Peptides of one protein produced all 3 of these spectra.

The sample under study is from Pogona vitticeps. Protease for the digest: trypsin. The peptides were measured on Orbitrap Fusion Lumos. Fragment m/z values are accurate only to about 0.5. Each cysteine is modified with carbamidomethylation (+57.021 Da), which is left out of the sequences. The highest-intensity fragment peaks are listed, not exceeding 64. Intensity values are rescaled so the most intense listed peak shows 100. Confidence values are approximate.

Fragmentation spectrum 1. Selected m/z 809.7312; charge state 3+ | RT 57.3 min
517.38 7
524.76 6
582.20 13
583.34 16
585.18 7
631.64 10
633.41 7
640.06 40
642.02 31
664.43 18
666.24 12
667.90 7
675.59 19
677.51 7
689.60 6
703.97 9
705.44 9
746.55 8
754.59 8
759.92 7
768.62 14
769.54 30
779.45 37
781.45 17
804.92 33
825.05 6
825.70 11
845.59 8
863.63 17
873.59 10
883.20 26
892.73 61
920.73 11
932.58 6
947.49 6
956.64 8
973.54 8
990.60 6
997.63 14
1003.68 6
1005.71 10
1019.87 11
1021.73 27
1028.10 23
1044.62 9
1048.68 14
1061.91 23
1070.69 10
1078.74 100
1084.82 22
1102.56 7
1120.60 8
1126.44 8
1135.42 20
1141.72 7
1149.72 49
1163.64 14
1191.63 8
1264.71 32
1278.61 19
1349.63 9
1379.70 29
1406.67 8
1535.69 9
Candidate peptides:
  SAFKRSGEGQDDAGELDFSGLLK 0.99
Peak assignments: 1078.74 [y10+]; 892.73 [y8+]; 1149.72 [y11+]; 640.06 [b12++]; 779.45 [y7+]; 1264.71 [y12+]; 1379.70 [y13+]; 1021.73 [y9+]; 1061.91 [y20++]; 1028.10 [b20++]; 1084.82 [b21++]; 1135.42 [y21++]; 675.59 [b13++]; 1278.61 [b12+]; 664.43 [y6+]; 863.63 [b8+]; 1048.68 [b10+]; 997.63 [y19++]; 768.62 [b15++]; 1163.64 [b11+]; 582.20 [b11++]; 920.73 [b9+]; 873.59 [b17-H2O++]; 703.97 [b14++]; 1535.69 [b15+]; 1349.63 [b13+]; 845.59 [b8-H2O+]; 754.59 [y14++]; 1406.67 [b14+]; 517.38 [y5+]; 677.51 [b6+]; 1003.68 [y9-H2O+]; 990.60 [b19-H2O++]; 825.05 [b16++]; 524.76 [b10++]

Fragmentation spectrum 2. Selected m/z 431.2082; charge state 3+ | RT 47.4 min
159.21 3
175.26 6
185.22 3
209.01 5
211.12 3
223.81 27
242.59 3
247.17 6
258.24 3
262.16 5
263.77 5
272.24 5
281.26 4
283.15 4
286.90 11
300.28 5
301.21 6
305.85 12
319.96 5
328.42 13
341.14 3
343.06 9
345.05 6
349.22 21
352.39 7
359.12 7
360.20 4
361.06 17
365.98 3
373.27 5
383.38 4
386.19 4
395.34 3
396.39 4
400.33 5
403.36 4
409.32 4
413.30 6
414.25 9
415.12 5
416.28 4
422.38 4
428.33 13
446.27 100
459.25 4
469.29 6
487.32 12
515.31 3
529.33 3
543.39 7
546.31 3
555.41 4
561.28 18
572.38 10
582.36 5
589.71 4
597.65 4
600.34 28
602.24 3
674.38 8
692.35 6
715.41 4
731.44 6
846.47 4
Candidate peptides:
  GDKWLMDPSSR 0.99
Peak assignments: 446.27 [y4+]; 600.34 [b5+]; 223.81 [y4++]; 349.22 [y3+]; 561.28 [y5+]; 428.33 [y4-H2O+]; 487.32 [b4+]; 572.38 [a5+]; 301.21 [b3+]; 469.29 [b4-H2O+]; 731.44 [b6+]; 692.35 [y6+]; 582.36 [b5-H2O+]; 262.16 [y2+]; 283.15 [b3-H2O+]; 281.26 [y5++]; 403.36 [y7++]; 846.47 [b7+]; 159.21 [imm. W]

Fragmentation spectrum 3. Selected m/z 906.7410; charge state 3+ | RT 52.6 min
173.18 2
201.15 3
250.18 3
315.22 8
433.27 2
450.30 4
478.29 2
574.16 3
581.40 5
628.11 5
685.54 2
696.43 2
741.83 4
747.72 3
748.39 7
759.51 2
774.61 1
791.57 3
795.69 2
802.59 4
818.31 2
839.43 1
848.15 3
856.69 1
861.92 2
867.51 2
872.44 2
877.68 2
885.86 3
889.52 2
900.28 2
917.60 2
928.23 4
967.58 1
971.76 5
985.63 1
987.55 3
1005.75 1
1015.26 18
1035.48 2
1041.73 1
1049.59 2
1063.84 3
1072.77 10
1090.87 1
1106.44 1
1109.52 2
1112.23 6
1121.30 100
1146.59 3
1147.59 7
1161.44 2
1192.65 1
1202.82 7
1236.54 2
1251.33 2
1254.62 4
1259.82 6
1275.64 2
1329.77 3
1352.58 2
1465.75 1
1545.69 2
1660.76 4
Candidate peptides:
  AENYPDSSCLVIDSAERDDSGVYR 0.90
Peak assignments: 1121.30 [y20++]; 1015.26 [y18++]; 1072.77 [y19++]; 315.22 [b3+]; 1202.82 [y21++]; 1112.23 [y20-H2O++]; 1259.82 [y22++]; 971.76 [y17++]; 628.11 [y11++]; 581.40 [y5+]; 928.23 [y16++]; 1254.62 [y11+]; 450.30 [a4+]; 791.57 [y14++]; 848.15 [y15++]; 201.15 [b2+]; 1109.52 [a10+]; 696.43 [y6+]

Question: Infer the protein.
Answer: Myosin-binding protein C, slow-type isoform X1 (MYBPC1, A0A6J0U5T7).

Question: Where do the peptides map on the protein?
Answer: SAFKRSGEGQDDAGELDFSGLLK (223-245), GDKWLMDPSSR (612-622), AENYPDSSCLVIDSAERDDSGVYR (625-648).

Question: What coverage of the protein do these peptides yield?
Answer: Residues covered: 58; residues in the protein: 1243; coverage: 5%.